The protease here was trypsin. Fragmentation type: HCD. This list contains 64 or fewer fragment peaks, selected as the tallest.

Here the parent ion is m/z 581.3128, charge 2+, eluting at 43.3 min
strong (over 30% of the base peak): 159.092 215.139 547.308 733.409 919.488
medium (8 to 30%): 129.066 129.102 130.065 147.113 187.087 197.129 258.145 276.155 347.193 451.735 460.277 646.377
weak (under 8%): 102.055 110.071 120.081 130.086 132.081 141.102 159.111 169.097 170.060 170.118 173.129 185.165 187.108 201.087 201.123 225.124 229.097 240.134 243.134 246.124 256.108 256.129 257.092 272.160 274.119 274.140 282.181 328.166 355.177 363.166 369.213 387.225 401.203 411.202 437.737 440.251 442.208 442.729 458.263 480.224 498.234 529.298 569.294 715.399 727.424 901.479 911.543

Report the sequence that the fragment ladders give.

The precursor is at m/z 581.3128, its charge is 2+, and its neutral mass is 1160.611 Da.

Reading from the C-terminal end, the y series starts at water plus a proton (19.018):
y1 147.113: +128.095 = K
y2 276.155: +129.042 = E
y3 347.193: +71.038 = A
y4 460.277: +113.084 = L/I
y5 547.308: +87.031 = S
y6 646.377: +99.069 = V
y7 733.409: +87.032 = S
y8 919.488: +186.079 = W
MH+ minus the last y ion: 242.13 = perhaps E + L/I, or K + N (order unknown)

Sequence with mass gaps: [242.13]WSVSLAEK. L = Leu or Ile.

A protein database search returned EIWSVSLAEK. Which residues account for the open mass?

EI accounts for the 242.13 gap (calc. 242.127).
The whole peptide comes to 1160.608 Da, against 1160.611 measured.

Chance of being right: 0.99
Labelled peaks:
| m/z | ion |
|---|---|
| 102.06 | a1 |
| 129.10 | y1-H2O |
| 130.09 | y1-NH3 |
| 147.11 | y1 |
| 159.09 | imm W |
| 159.11 | internal-SV-CO |
| 169.10 | internal-SV-H2O |
| 173.13 | internal-SL-CO |
| 187.11 | internal-SV |
| 201.09 | internal-AE |
| 201.12 | internal-SL |
| 215.14 | a2 |
| 225.12 | b2-H2O |
| 243.13 | b2 |
| 246.12 | internal-WS-CO |
| 256.11 | internal-WS-H2O |
| 256.13 | internal-SVS-H2O |
| 258.15 | y2-H2O |
| 272.16 | internal-SLA |
| 274.12 | internal-WS |
| 274.14 | internal-SVS |
| 276.16 | y2 |
| 347.19 | y3 |
| 387.23 | internal-SVSL |
| 401.20 | internal-SLAE |
| 411.20 | b3-H2O |
| 451.74 | y8-NH3 2+ |
| 460.28 | y4 |
| 498.23 | b4-H2O |
| 529.30 | y5-H2O |
| 547.31 | y5 |
| 646.38 | y6 |
| 715.40 | y7-H2O |
| 733.41 | y7 |
| 901.48 | y8-H2O |
| 919.49 | y8 |